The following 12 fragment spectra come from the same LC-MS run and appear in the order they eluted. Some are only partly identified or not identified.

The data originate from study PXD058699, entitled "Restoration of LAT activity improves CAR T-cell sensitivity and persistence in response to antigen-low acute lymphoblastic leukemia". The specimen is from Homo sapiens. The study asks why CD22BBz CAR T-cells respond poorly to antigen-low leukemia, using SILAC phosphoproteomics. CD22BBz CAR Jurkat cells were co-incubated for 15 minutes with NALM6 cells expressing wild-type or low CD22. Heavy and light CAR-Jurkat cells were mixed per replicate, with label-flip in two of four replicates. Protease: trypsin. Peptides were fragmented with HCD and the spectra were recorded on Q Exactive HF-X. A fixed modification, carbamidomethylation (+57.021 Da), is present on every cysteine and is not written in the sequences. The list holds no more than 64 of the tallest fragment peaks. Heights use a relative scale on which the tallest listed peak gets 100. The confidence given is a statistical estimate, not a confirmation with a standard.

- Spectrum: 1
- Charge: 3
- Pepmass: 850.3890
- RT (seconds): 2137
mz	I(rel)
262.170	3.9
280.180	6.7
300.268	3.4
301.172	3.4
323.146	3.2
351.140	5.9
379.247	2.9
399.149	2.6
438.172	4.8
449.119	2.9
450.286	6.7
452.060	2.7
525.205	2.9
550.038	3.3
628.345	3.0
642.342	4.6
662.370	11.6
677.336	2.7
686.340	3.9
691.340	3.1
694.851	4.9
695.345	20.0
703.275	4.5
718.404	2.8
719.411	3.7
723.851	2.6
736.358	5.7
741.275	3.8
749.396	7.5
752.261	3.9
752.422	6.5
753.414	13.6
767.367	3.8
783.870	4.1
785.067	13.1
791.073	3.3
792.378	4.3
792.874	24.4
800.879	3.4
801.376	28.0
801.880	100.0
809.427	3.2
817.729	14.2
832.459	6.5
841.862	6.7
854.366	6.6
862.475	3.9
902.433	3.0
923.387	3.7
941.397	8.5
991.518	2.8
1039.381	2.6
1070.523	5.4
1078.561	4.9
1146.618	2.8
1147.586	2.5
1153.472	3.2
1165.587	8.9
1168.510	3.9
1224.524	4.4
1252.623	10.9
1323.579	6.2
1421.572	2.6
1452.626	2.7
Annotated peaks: 736.36 y7; 1168.51 y11; 691.34 b12^2; 902.43 y9-H3PO4; 1070.52 y11-H3PO4; 1146.62 b11-H3PO4; 642.34 b12-H3PO4^2; 817.73 parent-H3PO4^3
Candidate: R[Label:13C(6)]HS[Phospho]ASNLHALAHPAPS[Phospho]PGSCSPK[Label:2H(4)]
Estimated confidence: 0.30
Not ruled out: R[Label:13C(6)]HSAS[Phospho]NLHALAHPAPS[Phospho]PGSCSPK[Label:2H(4)] (0.30)
Positional isomers that this scan does not fully resolve.

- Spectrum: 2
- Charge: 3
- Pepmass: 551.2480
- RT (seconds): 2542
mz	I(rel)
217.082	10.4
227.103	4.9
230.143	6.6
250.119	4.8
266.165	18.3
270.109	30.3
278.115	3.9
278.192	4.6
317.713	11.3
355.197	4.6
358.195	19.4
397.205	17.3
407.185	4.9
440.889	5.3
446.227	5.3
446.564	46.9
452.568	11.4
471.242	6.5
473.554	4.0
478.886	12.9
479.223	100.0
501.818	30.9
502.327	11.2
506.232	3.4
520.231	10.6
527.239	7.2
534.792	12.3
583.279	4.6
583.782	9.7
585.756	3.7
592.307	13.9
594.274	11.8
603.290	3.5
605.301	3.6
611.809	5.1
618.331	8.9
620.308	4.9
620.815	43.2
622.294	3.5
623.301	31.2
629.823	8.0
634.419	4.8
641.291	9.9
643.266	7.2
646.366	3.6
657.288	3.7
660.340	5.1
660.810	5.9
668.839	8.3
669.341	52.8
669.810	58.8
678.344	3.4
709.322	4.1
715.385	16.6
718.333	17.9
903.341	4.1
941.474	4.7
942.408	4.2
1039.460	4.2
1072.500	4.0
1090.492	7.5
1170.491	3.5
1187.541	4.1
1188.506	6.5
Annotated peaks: 266.17 y2; 397.21 y3; 623.30 y5; 527.24 y8^2; 583.78 y9^2; 641.29 y10^2; 669.81 y11^2; 718.33 y12^2; 479.22 y12^3; 217.08 b2; 534.79 y9-H3PO4^2; 592.31 y10-H3PO4^2; 620.82 y11-H3PO4^2; 660.81 y11-H2O^2; 669.34 y12-H3PO4^2; 709.32 y12-H2O^2; 270.11 internal PGD; 646.37 internal PGDLTR[Label:13C(6)]
Candidate: ESPGDLTR[Label:13C(6)]S[Phospho]PEMDK[Label:2H(4)]
Estimated confidence: 0.85
Not ruled out: ESPGDLT[Phospho]R[Label:13C(6)]SPEMDK[Label:2H(4)] (0.10)
Positional isomers that this scan does not fully resolve.

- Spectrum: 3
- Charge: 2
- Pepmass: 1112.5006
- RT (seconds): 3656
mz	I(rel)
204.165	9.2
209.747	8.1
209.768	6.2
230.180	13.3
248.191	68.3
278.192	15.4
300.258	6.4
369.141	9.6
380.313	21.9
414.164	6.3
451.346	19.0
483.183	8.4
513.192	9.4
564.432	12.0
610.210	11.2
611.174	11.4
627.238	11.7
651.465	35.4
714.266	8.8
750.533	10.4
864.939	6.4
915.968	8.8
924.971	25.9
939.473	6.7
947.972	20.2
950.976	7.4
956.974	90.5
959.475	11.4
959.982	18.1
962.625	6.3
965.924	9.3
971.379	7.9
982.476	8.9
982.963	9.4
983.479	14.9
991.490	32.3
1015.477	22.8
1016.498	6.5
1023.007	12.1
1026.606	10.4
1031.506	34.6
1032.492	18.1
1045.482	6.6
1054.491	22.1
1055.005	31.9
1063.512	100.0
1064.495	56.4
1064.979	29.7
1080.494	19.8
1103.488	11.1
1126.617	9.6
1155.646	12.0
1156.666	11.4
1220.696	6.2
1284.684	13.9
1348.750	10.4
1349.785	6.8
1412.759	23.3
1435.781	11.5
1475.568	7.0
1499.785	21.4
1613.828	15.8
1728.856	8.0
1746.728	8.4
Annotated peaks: 248.19 y2; 380.31 y3; 451.35 y4; 564.43 y5; 651.47 y6; 750.53 y7; 1026.61 y9; 1155.65 y10; 1284.68 y11; 1412.76 y13; 1499.79 y14; 1613.83 y15; 1728.86 y16; 864.94 y16^2; 956.97 y18^2; 611.17 b6; 230.18 y2-H2O; 1220.70 y11-CH4SO; 1348.75 y13-CH4SO; 1435.78 y14-CH4SO; 924.97 y18-CH4SO^2; 947.97 y18-H2O^2; 991.49 y19-H3PO4^2; 513.19 b6-H3PO4; 627.24 b7-H3PO4; 714.27 b8-H3PO4; 971.38 b11-H3PO4; 1475.57 b15-H3PO4; 1746.73 b18-H3PO4; 1063.51 parent-H3PO4^2; 1080.49 parent-CH4SO^2; 1103.49 parent-H2O^2; 204.17 internal AK[Label:2H(4)]; 414.16 internal PSDN
Candidate: SGS[Phospho]PSDNSGAEEM[Oxidation]EVSLAK[Label:2H(4)]PK[Label:2H(4)]
Estimated confidence: 0.85
Not ruled out: S[Phospho]GSPSDNSGAEEM[Oxidation]EVSLAK[Label:2H(4)]PK[Label:2H(4)] (0.05); SGSPS[Phospho]DNSGAEEM[Oxidation]EVSLAK[Label:2H(4)]PK[Label:2H(4)] (0.05)
Positional isomers that this scan does not fully resolve.

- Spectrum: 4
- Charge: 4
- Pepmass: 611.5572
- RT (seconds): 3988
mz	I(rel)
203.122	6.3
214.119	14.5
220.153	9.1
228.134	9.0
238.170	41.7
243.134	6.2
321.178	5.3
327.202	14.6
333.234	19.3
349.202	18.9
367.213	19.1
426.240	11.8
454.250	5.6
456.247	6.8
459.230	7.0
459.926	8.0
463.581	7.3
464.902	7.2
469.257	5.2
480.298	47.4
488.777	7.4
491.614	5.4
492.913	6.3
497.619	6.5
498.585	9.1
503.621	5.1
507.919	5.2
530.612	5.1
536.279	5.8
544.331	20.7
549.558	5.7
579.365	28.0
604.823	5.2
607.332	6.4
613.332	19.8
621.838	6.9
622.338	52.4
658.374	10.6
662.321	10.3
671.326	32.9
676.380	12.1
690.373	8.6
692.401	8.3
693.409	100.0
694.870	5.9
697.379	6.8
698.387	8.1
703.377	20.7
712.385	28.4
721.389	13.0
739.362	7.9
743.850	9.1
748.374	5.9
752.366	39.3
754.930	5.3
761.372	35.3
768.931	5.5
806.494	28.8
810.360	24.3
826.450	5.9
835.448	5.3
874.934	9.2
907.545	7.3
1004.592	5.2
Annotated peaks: 238.17 y2; 367.21 y3; 480.30 y4; 579.37 y5; 693.41 y6; 806.49 y7; 907.55 y8; 1004.59 y9; 220.15 b2; 333.23 b3; 544.33 b5; 658.37 b6; 349.20 y3-H2O; 676.38 y6-NH3; 203.12 b2-NH3; 321.18 b6-NH3^2; 488.78 b9-H3PO4^2; 671.33 b12-H3PO4^2; 810.36 b14-H2O^2; 214.12 internal NV; 228.13 internal IN; 243.13 internal LE; 327.20 internal INV; 456.25 internal NVLE
Candidate: GR[Label:13C(6)]LPNNSS[Phospho]R[Label:13C(6)]PST[Phospho]PTINVLESK[Label:2H(4)]
Estimated confidence: 0.25
Not ruled out: GR[Label:13C(6)]LPNNS[Phospho]SR[Label:13C(6)]PST[Phospho]PTINVLESK[Label:2H(4)] (0.25); GR[Label:13C(6)]LPNNSS[Phospho]R[Label:13C(6)]PS[Phospho]TPTINVLESK[Label:2H(4)] (0.20); GR[Label:13C(6)]LPNNS[Phospho]SR[Label:13C(6)]PS[Phospho]TPTINVLESK[Label:2H(4)] (0.20)
Positional isomers that this scan does not fully resolve.

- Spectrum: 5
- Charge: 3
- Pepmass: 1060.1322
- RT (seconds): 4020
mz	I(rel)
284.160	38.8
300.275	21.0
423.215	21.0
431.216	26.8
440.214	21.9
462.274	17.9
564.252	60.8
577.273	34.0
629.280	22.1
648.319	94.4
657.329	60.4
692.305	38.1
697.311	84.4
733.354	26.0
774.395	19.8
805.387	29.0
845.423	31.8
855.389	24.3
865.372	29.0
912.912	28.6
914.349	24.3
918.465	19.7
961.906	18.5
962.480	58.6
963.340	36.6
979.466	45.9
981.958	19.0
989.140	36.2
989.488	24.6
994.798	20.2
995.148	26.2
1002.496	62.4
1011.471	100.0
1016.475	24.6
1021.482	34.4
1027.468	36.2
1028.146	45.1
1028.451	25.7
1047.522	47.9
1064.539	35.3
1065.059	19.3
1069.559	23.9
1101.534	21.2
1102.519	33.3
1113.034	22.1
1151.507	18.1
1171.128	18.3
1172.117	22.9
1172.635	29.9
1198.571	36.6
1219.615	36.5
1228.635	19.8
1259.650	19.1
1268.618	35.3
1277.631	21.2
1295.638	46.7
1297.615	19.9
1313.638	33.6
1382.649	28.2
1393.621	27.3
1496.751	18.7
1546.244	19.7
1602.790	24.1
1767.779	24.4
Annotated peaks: 440.21 y3; 577.27 y4; 692.31 y5; 805.39 y6; 918.47 y7; 1393.62 y11; 697.31 y11^2; 431.22 b4; 1101.53 y9-H3PO4; 1295.64 y11-H3PO4; 648.32 y11-H3PO4^2; 1151.51 y21-H3PO4^2; 284.16 b3-H2O; 629.28 b6-H2O; 1767.78 b17-H2O
Candidate: STLESEK[Label:2H(4)]PGSPEAAETS[Phospho]PPS[Phospho]NIIDHCEK[Label:2H(4)]
Estimated confidence: 0.40
Not ruled out: STLESEK[Label:2H(4)]PGS[Phospho]PEAAETSPPS[Phospho]NIIDHCEK[Label:2H(4)] (0.40)
Positional isomers that this scan does not fully resolve.

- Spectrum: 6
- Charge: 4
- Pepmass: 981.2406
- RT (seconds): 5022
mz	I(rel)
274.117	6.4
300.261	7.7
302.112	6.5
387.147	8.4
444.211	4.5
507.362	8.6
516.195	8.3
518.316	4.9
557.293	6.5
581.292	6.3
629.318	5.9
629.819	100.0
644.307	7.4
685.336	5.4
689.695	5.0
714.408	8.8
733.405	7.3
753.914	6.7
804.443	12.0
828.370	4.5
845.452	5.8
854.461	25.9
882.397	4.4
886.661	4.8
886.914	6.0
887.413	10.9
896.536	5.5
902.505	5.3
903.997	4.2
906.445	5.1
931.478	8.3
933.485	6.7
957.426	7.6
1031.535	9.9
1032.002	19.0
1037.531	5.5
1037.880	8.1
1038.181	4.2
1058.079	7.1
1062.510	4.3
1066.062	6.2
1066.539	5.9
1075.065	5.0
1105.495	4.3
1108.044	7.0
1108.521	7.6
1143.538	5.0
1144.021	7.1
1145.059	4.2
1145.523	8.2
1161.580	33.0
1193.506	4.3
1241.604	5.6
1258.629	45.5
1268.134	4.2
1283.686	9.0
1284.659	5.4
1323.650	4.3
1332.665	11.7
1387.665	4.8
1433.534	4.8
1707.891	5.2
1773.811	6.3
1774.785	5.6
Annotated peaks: 518.32 y4; 733.41 y6; 804.44 y7; 933.49 y8; 1161.58 y10; 581.29 y10^2; 1258.63 y11; 629.82 y11^2; 1387.67 y12; 1773.81 y16; 887.41 y16^2; 1108.04 y21^2; 1037.53 y29^3; 1707.89 b15; 854.46 b15^2; 931.48 b17^2; 1031.54 b19^2; 1075.07 b20^2; 1268.13 b24^2; 1332.67 b25^2; 1241.60 y11-NH3; 685.34 y12-H2O^2; 714.41 b7-H3PO4; 845.45 b15-H2O^2; 1066.06 b20-H2O^2; 1066.54 b20-NH3^2; 1283.69 b25-H3PO4^2; 1323.65 b25-H2O^2; 516.20 internal PSSDE
Candidate: NS[Phospho]PVTK[Label:2H(4)]TPPR[Label:13C(6)]DLPTIPGVTSPSSDEPPMEASQSHLR[Label:13C(6)]
Estimated confidence: 0.60
Not ruled out: NSPVTK[Label:2H(4)]T[Phospho]PPR[Label:13C(6)]DLPTIPGVTSPSSDEPPMEASQSHLR[Label:13C(6)] (0.20); NSPVT[Phospho]K[Label:2H(4)]TPPR[Label:13C(6)]DLPTIPGVTSPSSDEPPMEASQSHLR[Label:13C(6)] (0.05)
Positional isomers that this scan does not fully resolve.

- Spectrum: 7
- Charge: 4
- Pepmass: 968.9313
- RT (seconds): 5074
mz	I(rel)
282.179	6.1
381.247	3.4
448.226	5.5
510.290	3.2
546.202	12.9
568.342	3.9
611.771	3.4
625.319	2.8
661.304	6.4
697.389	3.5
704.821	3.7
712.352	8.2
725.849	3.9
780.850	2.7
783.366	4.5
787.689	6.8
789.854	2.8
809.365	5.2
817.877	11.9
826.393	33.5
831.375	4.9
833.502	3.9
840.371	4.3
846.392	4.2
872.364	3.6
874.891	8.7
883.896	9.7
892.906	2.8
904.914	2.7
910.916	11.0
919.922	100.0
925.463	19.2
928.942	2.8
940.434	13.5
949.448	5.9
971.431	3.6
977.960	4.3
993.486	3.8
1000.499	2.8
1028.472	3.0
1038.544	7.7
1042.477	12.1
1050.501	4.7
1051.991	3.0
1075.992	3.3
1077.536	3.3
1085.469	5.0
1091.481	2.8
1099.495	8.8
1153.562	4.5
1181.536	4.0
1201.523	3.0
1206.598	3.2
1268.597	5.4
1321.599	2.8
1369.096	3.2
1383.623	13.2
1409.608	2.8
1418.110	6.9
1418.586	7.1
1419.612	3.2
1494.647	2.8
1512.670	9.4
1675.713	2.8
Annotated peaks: 282.18 y2; 381.25 y3; 510.29 y4; 625.32 y5; 712.35 y6; 826.39 y7; 925.46 y8; 1038.54 y9; 1153.56 y10; 1268.60 y11; 1383.62 y12; 1512.67 y13; 546.20 b4; 872.36 b8; 971.43 b9; 1085.47 b10; 611.77 b11^2; 1321.60 b12; 661.30 b12^2; 704.82 b13^2; 892.91 b17^2; 949.45 b18^2; 977.96 b19^2; 1042.48 b20^2; 1099.50 b21^2; 787.69 b22^3; 809.37 y7-NH3; 1494.65 y13-H2O; 448.23 b4-H3PO4; 789.85 b15-H2O^2; 840.37 b16-H2O^2; 883.90 b17-H2O^2; 940.43 b18-H2O^2; 993.49 b20-H3PO4^2; 1050.50 b21-H3PO4^2; 1369.10 b26-H3PO4^2
Candidate: R[Label:13C(6)]TS[Phospho]DPSAAVNHVSSTTSLGENYEDDDLVNSDEVMK[Label:2H(4)]
Estimated confidence: 0.55
Not ruled out: R[Label:13C(6)]T[Phospho]SDPSAAVNHVSSTTSLGENYEDDDLVNSDEVMK[Label:2H(4)] (0.40)
Positional isomers that this scan does not fully resolve.

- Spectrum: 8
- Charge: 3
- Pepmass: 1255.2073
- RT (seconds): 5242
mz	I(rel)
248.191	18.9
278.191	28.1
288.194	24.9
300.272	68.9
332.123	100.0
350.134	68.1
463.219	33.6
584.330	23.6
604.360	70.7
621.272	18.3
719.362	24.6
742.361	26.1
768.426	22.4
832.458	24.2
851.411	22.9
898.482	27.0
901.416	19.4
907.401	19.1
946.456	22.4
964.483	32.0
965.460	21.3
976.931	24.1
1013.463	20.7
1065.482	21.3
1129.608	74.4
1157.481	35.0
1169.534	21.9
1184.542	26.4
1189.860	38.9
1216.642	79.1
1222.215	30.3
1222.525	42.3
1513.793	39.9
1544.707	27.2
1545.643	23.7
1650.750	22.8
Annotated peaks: 288.19 y2; 719.36 y6; 832.46 y7; 1129.61 y10; 1216.64 y11; 1513.79 y14; 946.46 y17^2; 350.13 b3; 463.22 b4; 332.12 b3-H2O
Candidate: DSFIENS[Phospho]SSNCTSGSSK[Label:2H(4)]PNS[Phospho]PSISPSILSNTEHK[Label:2H(4)]
Estimated confidence: 0.15
Not ruled out: DSFIENSSSNCTSGSS[Phospho]K[Label:2H(4)]PNS[Phospho]PSISPSILSNTEHK[Label:2H(4)] (0.15); DSFIENSS[Phospho]SNCTSGSSK[Label:2H(4)]PNS[Phospho]PSISPSILSNTEHK[Label:2H(4)] (0.15); DSFIENSSS[Phospho]NCTSGSSK[Label:2H(4)]PNS[Phospho]PSISPSILSNTEHK[Label:2H(4)] (0.10)
Positional isomers that this scan does not fully resolve.

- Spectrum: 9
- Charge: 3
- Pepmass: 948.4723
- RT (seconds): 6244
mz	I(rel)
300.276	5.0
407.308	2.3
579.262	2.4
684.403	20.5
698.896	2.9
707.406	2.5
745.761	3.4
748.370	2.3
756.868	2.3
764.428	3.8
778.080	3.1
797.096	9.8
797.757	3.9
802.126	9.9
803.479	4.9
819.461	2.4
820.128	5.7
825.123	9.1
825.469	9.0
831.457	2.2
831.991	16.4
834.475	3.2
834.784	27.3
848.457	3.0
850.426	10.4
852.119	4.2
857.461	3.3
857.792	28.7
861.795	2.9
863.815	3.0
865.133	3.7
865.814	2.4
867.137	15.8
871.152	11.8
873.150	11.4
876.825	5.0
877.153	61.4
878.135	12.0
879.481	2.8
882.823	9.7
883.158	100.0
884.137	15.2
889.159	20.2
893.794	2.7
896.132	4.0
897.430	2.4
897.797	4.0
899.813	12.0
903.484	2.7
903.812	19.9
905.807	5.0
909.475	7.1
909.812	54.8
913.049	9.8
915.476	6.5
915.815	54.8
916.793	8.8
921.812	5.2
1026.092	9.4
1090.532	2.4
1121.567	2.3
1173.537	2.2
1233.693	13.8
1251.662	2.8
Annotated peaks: 407.31 y3; 1233.69 y10; 803.48 y13^2; 831.99 y14^2; 913.05 y15^2; 1026.09 y17^2; 1251.66 y21^2; 834.78 y21^3; 756.87 b14-H3PO4^2; 915.82 parent-H3PO4^3
Candidate: S[Phospho]SSLGNS[Phospho]PER[Label:13C(6)]GPLR[Label:13C(6)]PFVPEQELLR[Label:13C(6)]
Estimated confidence: 0.35
Not ruled out: SSS[Phospho]LGNS[Phospho]PER[Label:13C(6)]GPLR[Label:13C(6)]PFVPEQELLR[Label:13C(6)] (0.20); SS[Phospho]SLGNS[Phospho]PER[Label:13C(6)]GPLR[Label:13C(6)]PFVPEQELLR[Label:13C(6)] (0.20); S[Phospho]SS[Phospho]LGNSPER[Label:13C(6)]GPLR[Label:13C(6)]PFVPEQELLR[Label:13C(6)] (0.05)
Positional isomers that this scan does not fully resolve.

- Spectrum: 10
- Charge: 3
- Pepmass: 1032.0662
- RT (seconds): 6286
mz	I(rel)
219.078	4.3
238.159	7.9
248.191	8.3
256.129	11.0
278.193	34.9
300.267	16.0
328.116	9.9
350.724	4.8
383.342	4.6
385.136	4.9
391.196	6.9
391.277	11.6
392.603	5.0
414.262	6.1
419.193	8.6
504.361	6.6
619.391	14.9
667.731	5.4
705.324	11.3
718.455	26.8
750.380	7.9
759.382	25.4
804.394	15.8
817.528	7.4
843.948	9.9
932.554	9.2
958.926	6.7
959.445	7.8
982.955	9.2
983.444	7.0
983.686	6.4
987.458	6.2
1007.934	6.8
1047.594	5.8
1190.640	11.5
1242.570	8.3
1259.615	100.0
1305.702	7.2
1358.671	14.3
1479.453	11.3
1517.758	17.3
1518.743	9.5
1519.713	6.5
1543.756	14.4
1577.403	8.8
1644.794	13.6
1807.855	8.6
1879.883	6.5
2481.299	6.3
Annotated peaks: 278.19 y2; 391.28 y3; 504.36 y4; 619.39 y5; 718.46 y6; 817.53 y7; 932.55 y8; 1190.64 y11; 1517.76 y14; 759.38 y14^2; 350.72 y6-H2O^2; 750.38 y14-H2O^2; 958.93 y18-NH3^2; 1479.45 b14-H3PO4; 328.12 internal PDD; 385.14 internal PDDG
Candidate: HS[Phospho]TS[Phospho]GTDEGEDGDEPDDGSNDVVDLLPR[Label:13C(6)]
Estimated confidence: 0.30
Not ruled out: HS[Phospho]TSGT[Phospho]DEGEDGDEPDDGSNDVVDLLPR[Label:13C(6)] (0.15); HS[Phospho]T[Phospho]SGTDEGEDGDEPDDGSNDVVDLLPR[Label:13C(6)] (0.15); HSTS[Phospho]GT[Phospho]DEGEDGDEPDDGSNDVVDLLPR[Label:13C(6)] (0.15)
Positional isomers that this scan does not fully resolve.

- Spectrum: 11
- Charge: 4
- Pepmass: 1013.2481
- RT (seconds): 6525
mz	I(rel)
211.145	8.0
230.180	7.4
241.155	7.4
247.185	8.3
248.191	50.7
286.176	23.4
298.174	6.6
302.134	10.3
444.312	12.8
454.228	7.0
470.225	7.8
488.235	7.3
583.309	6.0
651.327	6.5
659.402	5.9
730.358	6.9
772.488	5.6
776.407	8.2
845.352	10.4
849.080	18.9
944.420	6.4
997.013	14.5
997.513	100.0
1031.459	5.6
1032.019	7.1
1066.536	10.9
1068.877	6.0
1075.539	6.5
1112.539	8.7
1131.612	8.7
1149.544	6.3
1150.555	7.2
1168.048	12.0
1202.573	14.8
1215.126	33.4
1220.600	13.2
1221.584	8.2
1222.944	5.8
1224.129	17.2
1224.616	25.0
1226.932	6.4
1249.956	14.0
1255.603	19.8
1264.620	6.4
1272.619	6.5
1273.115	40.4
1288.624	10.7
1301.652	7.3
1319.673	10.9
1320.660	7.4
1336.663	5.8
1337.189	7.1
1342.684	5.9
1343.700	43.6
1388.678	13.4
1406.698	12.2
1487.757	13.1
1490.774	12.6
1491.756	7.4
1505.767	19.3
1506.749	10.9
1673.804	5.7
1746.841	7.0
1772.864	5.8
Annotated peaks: 248.19 y2; 444.31 y4; 659.40 y6; 772.49 y7; 1131.61 y10; 1343.70 y12; 1490.77 y13; 997.51 y18^2; 1168.05 y21^2; 1273.12 y23^2; 849.08 y23^3; 1150.56 y32^3; 1255.60 y35^3; 1288.62 y36^3; 286.18 b3; 488.24 b5; 730.36 b7; 1031.46 b10; 1319.67 b13; 1406.70 b14; 1505.77 b15; 1746.84 b33^2; 230.18 y2-H2O; 1032.02 y19-H3PO4^2; 1075.54 y20-H3PO4^2; 1224.13 y23-H3PO4^2; 1772.86 y33-H2O^2; 470.23 b5-H2O; 583.31 b6-H2O; 1301.65 b13-H2O; 651.33 b13-H2O^2; 1388.68 b14-H2O; 1487.76 b15-H2O; 211.15 internal PL; 298.17 internal PLS; 302.13 internal VSD
Candidate: SVVSDLEADDVK[Label:2H(4)]GSVPLSSS[Phospho]PPATHFPDETEITNPVPK[Label:2H(4)]
Estimated confidence: 0.95

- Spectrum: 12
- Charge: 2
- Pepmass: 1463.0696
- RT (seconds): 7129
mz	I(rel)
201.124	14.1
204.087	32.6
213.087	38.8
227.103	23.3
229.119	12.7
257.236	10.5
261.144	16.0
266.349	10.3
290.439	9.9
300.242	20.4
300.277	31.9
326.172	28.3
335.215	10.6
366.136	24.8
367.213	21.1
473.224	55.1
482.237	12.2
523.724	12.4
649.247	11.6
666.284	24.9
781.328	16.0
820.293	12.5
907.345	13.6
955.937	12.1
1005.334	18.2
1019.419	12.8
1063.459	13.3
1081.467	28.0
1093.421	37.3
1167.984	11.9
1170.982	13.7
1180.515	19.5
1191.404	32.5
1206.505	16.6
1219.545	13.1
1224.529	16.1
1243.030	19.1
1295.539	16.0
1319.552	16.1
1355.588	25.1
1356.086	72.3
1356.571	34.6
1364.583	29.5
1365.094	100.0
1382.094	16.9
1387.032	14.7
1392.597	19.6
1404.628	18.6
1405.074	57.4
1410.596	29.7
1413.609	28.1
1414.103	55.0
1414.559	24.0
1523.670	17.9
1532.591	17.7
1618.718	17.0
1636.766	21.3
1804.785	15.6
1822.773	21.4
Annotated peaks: 367.21 y3; 482.24 y4; 649.25 y5; 820.29 b7; 1081.47 b9; 1180.52 b10; 1295.54 b11; 1410.60 b12; 1523.67 b13; 1636.77 b14; 666.28 y6-H3PO4; 781.33 y7-H3PO4; 1005.33 y9-H3PO4; 1191.40 y11-H3PO4; 1532.59 y14-H3PO4; 1170.98 y21-H3PO4^2; 1063.46 b9-H2O; 1392.60 b12-H2O; 1618.72 b14-H2O; 1804.79 b16-H2O; 1414.10 parent-H3PO4^2
Candidate: EDLESMDK[Label:2H(4)]EVDDILGEGS[Phospho]DDS[Phospho]DSEK[Label:2H(4)]
Estimated confidence: 0.99